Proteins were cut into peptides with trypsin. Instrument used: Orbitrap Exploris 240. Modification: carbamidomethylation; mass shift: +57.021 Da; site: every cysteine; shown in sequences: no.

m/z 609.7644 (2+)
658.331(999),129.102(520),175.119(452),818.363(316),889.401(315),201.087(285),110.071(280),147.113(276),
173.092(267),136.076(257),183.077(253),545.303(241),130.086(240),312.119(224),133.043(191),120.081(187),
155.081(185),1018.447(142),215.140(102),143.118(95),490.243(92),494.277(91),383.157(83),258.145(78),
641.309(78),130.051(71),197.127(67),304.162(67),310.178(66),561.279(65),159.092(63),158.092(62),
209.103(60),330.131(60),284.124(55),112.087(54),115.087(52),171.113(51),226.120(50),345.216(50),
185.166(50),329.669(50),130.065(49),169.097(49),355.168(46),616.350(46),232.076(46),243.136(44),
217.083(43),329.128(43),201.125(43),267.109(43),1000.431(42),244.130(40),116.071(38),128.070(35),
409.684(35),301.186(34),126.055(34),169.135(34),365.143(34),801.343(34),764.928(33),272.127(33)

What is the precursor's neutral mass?
Computed: 1217.514 Da. Method: (m/z − 1.00728) × 2.

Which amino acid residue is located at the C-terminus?
Arginine (R).

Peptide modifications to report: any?
No, nothing to report.

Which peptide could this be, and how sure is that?
EAEACPAWER (prob. 0.99)

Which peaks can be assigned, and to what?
{"112.087": "R-NH3 immonium", "133.043": "C(cam) immonium", "158.092": "y1-NH3", "159.092": "W immonium", "169.097": "PA internal", "173.092": "a2", "175.119": "y1", "183.077": "b2-H2O", "201.087": "b2", "232.076": "AC internal", "304.162": "y2", "312.119": "b3-H2O", "329.128": "ACP internal", "329.669": "y5++", "330.131": "b3", "383.157": "b4-H2O", "409.684": "y6++", "490.243": "y3", "561.279": "y4", "641.309": "y5-NH3", "658.331": "y5", "801.343": "y6-NH3", "818.363": "y6", "889.401": "y7", "1000.431": "y8-H2O", "1018.447": "y8"}

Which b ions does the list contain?
b2 and b3.

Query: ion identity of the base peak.
That's y5 at m/z 658.331, in other words the last 5 residues (PAWER), charge 1+.

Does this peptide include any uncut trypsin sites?
No missed sites.